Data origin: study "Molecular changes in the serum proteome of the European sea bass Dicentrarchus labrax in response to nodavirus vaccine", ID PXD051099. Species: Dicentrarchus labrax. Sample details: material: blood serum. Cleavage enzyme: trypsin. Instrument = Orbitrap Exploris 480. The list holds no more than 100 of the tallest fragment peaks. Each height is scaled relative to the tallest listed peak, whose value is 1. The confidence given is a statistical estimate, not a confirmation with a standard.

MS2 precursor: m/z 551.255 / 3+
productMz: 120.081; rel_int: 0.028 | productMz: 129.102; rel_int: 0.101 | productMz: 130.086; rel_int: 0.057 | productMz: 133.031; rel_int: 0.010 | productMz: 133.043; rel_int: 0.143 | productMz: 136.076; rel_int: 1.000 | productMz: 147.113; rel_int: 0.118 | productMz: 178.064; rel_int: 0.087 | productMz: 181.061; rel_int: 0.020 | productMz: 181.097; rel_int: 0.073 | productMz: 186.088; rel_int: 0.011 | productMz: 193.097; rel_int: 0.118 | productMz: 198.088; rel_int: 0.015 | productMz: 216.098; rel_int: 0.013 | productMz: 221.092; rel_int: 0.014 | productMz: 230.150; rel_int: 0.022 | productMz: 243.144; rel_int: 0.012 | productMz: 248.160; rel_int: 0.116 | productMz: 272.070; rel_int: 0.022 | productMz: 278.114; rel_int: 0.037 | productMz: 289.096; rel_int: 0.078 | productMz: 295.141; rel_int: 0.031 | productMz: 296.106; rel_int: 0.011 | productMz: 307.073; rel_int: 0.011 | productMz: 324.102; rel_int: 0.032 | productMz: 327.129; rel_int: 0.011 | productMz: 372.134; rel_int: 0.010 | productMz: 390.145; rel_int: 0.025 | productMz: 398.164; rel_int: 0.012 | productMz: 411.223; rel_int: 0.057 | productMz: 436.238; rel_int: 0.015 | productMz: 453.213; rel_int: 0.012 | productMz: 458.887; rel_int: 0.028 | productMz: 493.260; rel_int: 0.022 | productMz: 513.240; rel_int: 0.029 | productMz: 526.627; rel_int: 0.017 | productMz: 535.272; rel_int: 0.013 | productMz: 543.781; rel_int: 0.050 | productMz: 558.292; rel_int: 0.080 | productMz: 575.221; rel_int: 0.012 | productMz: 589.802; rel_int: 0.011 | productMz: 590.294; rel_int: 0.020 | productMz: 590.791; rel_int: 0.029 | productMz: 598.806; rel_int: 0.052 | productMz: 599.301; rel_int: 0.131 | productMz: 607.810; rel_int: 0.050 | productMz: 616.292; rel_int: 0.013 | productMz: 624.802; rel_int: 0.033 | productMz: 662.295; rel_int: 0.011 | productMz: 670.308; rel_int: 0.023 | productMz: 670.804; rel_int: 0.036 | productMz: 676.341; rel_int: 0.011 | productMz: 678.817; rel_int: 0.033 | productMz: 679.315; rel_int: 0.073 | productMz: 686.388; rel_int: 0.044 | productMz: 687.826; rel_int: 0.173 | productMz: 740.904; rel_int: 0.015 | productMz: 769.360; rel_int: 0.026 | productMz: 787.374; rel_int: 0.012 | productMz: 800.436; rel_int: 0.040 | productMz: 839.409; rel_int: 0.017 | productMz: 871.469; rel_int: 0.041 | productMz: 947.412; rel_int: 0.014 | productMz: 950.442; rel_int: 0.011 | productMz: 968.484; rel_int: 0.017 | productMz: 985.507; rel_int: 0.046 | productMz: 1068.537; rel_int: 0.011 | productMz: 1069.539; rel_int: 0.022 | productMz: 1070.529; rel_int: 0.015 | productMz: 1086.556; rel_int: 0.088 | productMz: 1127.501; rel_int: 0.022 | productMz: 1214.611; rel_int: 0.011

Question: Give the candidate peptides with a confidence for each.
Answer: GGYC[Carbamidomethyl]QTNANKFYTK
Certainty: 99%
Next best: none close

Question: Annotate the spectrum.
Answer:
m/z 120.081: F immonium
m/z 129.102: y(1)-H2O
m/z 130.086: y(1)-NH3
m/z 133.043: C(cam) immonium
m/z 136.076: Y immonium
m/z 147.113: y(1)
m/z 186.088: int. NA
m/z 193.097: int. GY-CO
m/z 198.088: int. TN-H2O
m/z 216.098: int. TN
m/z 221.092: int. GY
m/z 230.150: y(2)-H2O
m/z 243.144: int. NK
m/z 248.160: y(2)
m/z 278.114: b(3)
m/z 289.096: int. C[Carbamidomethyl]Q
m/z 296.106: int. YC[Carbamidomethyl]-CO
m/z 324.102: int. YC[Carbamidomethyl]
m/z 372.134: int. C[Carbamidomethyl]QT-H2O
m/z 390.145: int. C[Carbamidomethyl]QT
m/z 411.223: y(3)
m/z 436.238: y(7)++
m/z 458.887: y(11)+++
m/z 493.260: y(8)++
m/z 513.240: y(12)+++
m/z 535.272: y(9)-NH3++
m/z 543.781: y(9)++
m/z 558.292: y(4)
m/z 598.806: y(10)-H2O++
m/z 599.301: y(10)-NH3++
m/z 607.810: y(10)++
m/z 678.817: y(11)-H2O++
m/z 679.315: y(11)-NH3++
m/z 686.388: y(5)
m/z 687.826: y(11)++
m/z 769.360: y(12)++
m/z 800.436: y(6)
m/z 871.469: y(7)
m/z 968.484: y(8)-NH3
m/z 985.507: y(8)
m/z 1068.537: y(9)-H2O
m/z 1069.539: y(9)-NH3
m/z 1086.556: y(9)
m/z 1214.611: y(10)